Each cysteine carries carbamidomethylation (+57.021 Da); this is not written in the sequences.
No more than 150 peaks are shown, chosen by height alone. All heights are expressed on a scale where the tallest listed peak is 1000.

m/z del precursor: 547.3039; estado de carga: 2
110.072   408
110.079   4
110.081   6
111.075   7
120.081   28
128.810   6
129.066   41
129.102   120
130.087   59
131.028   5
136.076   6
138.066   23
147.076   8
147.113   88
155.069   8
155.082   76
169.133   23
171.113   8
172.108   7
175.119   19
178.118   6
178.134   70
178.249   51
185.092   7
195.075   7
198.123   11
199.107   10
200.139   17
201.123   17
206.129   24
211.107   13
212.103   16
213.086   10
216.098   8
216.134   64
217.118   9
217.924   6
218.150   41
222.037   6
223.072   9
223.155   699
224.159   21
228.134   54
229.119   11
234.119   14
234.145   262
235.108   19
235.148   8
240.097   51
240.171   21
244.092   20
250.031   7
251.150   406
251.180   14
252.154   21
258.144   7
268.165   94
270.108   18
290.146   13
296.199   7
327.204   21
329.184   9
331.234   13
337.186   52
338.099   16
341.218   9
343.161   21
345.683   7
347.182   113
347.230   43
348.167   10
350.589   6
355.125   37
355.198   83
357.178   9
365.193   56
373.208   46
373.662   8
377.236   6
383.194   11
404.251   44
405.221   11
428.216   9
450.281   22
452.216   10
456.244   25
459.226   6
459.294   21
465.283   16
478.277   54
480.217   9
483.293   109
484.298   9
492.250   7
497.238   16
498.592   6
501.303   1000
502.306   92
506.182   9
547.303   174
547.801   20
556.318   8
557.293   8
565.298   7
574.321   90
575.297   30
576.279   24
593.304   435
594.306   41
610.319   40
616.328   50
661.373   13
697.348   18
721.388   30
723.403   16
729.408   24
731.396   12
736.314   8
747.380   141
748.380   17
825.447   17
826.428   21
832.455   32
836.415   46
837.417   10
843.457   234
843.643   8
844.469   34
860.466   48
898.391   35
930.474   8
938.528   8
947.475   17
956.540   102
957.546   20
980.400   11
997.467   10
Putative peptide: HINLDPGLSK
Confidence: high
PTMs: none | Chemical formula: C48H80N14O15 | Theoretical neutral mass: 1092.5928 Da | Explained intensity: 80% | Cleavages seen: 9 of 9 | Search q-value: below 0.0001
Ion assignments: 501.30: y5; 223.16: a2; 593.30: b5; 110.07: immonium H; 251.15: b2; 234.15: y2; 843.46: y8; 547.30: precursor²⁺; 747.38: b7; 129.10: y1-H2O; 347.18: b3-H2O; 483.29: y5-H2O; 956.54: y9; 268.17: internal PGL; 502.31: y5 isotope; 147.11: y1; 355.20: internal PGLS; 155.08: internal PG; 216.13: y2-H2O; 130.09: y1-NH3; 365.19: b3; 228.13: internal IN; 478.28: b4; 616.33: y6; 860.47: b8; 404.25: y4; 347.23: y3; 594.31: b5 isotope; 575.30: b5-H2O; 456.24: internal INLD; 576.28: b5-NH3; 729.41: y7; 450.28: a4; 252.15: b2 isotope; 826.43: y8-NH3; 224.16: a2 isotope; 343.16: internal NLD; 957.55: y9 isotope; 547.80: precursor²⁺ isotope; 270.11: internal DPG; 748.38: b7 isotope; 200.14: internal IN-CO; 825.45: y8-H2O; 201.12: internal LS; 229.12: internal LD; 383.19: internal LDPG; 348.17: b3-NH3; 213.09: internal DP; 484.30: y5-H2O isotope; 341.22: internal INL; 217.12: y2-NH3; 938.53: y9-H2O; 235.15: y2 isotope; 171.11: internal GL; 930.47: b9-NH3; 345.68: b6²⁺; 258.14: internal GLS; 111.08: immonium H isotope; 185.09: internal DP-CO

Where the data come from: Species: Moorella thermoacetica ATCC 39073. Sample conditions: strain: ATCC 39073. The peptides come from proteins digested with trypsin. The fragmentation method was HCD, and the measurements were made on Orbitrap Fusion Lumos.